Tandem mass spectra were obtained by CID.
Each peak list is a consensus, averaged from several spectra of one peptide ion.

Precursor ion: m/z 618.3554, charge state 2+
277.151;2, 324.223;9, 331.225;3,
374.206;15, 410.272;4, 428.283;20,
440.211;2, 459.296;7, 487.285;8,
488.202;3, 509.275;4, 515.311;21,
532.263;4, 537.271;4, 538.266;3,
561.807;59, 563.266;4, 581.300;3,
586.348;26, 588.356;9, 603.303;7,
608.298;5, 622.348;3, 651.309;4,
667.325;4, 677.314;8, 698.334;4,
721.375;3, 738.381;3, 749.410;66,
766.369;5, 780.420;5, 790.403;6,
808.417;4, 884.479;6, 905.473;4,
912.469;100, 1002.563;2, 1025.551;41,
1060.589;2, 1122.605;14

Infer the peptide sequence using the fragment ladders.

Precursor (2+) at m/z 618.3554: neutral mass 1234.696 Da.

y series, read from the C-terminus, starting from water plus a proton (19.018):
y(n) 428.283: +409.265 = a stretch that the mass alone does not identify
y(n) 515.311: +87.028 = S
y(n) 586.348: +71.037 = A
y(n) 749.410: +163.062 = Y
y(n) 912.469: +163.059 = Y
y(n) 1025.551: +113.082 = L/I
y(n) 1122.605: +97.054 = P
Delta (MH+ - last y): 113.10 = L/I

b series read N-terminus first; origin at a proton (1.007):
b(n) 324.223: +323.216 = a stretch that the mass alone does not identify
b(n) 487.285: +163.062 = Y
b(n) 721.375: +234.090 = possibly A + Y, or F + S
b(n) 808.417: +87.042 = S
b(n) 905.473: +97.056 = P
MH+ less water exceeds the last b ion by 312.22, corresponding to a mass that would fit R + R

Sequence with mass gaps: LPLYYASP[312.22]. L is written for L/I.

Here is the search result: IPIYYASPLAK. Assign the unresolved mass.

The gap of 312.22 is LAK, calculated 312.216.
Peptide mass: 1234.696 Da (calculated).

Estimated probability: 0.99
Labelled peaks:
int. IY 277.15
b(3) 324.22
int. PIY 374.21
y(4)-H2O 410.27
y(4) 428.28
int. IYY 440.21
a(4) 459.30
b(4) 487.29
y(5) 515.31
int. PIYY 537.27
int. PIYY+i 538.27
y(10)^2 561.81
y(6) 586.35
int. PIYYA 608.30
b(6) 721.38
y(7) 749.41
a(7) 780.42
b(7)-H2O 790.40
b(7) 808.42
b(8) 905.47
y(8) 912.47
y(9) 1025.55
y(10) 1122.61